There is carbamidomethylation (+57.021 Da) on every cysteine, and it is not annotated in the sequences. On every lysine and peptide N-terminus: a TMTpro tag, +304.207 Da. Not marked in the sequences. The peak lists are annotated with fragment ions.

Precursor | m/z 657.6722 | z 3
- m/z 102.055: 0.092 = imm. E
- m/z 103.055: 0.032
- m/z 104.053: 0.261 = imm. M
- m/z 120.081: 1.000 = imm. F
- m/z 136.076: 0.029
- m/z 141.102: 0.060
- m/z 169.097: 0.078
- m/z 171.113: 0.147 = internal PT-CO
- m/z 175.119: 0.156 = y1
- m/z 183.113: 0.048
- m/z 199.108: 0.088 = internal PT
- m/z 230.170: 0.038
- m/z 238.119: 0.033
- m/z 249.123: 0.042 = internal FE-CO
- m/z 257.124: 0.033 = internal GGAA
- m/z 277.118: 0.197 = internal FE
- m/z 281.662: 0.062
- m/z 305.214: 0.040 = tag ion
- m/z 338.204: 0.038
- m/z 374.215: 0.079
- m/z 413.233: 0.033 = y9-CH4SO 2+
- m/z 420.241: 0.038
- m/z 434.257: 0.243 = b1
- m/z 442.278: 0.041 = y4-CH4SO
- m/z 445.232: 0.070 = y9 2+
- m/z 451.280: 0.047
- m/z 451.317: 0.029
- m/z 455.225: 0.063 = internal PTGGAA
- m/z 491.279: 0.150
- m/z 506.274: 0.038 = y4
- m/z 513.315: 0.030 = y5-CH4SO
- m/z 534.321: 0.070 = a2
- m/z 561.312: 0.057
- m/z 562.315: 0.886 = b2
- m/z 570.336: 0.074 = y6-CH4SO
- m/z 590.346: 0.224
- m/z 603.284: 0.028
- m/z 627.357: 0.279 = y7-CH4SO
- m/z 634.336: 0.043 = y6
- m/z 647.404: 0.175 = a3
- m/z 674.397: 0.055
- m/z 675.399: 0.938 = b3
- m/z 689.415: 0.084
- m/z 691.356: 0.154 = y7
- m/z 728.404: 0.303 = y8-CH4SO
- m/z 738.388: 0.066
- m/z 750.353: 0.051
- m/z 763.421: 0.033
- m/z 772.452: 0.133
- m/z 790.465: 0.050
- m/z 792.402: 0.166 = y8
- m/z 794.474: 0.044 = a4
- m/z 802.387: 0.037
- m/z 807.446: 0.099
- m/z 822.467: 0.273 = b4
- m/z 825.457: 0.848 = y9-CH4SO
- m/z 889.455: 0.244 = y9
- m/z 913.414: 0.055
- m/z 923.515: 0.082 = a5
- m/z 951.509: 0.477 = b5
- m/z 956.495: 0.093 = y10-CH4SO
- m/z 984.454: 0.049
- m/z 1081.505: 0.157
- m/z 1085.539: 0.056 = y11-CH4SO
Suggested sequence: EQIFEMPTGGAAIM[+15.9949]R (99%)
Formula: C79[13C]7H140N20[15N]2O26S2
Calculated mass: 1969.9926 Da
Precursor mass error: +1.1 ppm
Intensity explained: 80%
Bonds covered: 11 of 14
Order not fixed by the main ion series: G10-A11, A12-M14

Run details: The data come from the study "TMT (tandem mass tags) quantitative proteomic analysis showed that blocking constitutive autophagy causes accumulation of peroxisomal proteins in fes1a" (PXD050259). Organism(s): Arabidopsis thaliana. Experimental condition: material: seedlings; medium: MS solid medium. Protease used: trypsin. For these measurements the instrument was Q Exactive HF and fragmentation was done by HCD.